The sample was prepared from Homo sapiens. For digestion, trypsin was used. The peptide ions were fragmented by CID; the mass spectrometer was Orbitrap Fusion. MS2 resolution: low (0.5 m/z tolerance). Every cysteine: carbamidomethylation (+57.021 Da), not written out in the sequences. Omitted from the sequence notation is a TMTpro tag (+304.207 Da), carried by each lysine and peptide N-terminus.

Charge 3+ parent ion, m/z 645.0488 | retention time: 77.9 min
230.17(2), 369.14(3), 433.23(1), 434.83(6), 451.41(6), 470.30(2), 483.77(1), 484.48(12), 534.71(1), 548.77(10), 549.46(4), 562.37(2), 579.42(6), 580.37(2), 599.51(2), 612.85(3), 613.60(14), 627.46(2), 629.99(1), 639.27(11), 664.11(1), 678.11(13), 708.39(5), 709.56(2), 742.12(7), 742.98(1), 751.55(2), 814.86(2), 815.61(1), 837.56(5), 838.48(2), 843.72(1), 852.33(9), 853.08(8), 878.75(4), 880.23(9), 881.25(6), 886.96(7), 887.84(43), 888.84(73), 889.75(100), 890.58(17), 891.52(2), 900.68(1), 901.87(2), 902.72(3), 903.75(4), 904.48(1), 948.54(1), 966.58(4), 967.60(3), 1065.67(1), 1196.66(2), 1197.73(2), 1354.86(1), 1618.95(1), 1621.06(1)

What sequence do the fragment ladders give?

Precursor m/z 645.0488, charge 3+, neutral mass 1932.125 Da.

y ladder as read from the C-terminus, with water plus a proton (19.018) as the base:
y1 451.41: +432.39 = K(+304.21)
y2 579.42: +128.01 = Q
y3 708.39: +128.97 = E
y4 837.56: +129.17 = E
y5 966.58: +129.02 = E
y6 1065.67: +99.09 = V
y7 1196.66: +130.99 = M
From the last y ion to the intact peptide (MH+): 736.47 = K(+304.21) with the terminal +304.21

The peptide that matches is KMVEEEQK, with a calculated mass of 1932.117 Da.

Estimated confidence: 99%
Explained peaks:
* 434.83 = b2++
* 451.41 = y1
* 484.48 = b3++
* 548.77 = b4++
* 562.37 = y2-NH3
* 579.42 = y2
* 580.37 = y2 iso1
* 613.60 = b5++
* 639.27 = prec-H2O+++
* 678.11 = b6++
* 708.39 = y3
* 742.12 = b7++
* 837.56 = y4
* 838.48 = y4 iso1
* 966.58 = y5
* 1065.67 = y6
* 1196.66 = y7
* 1197.73 = y7 iso1
* 1354.86 = b6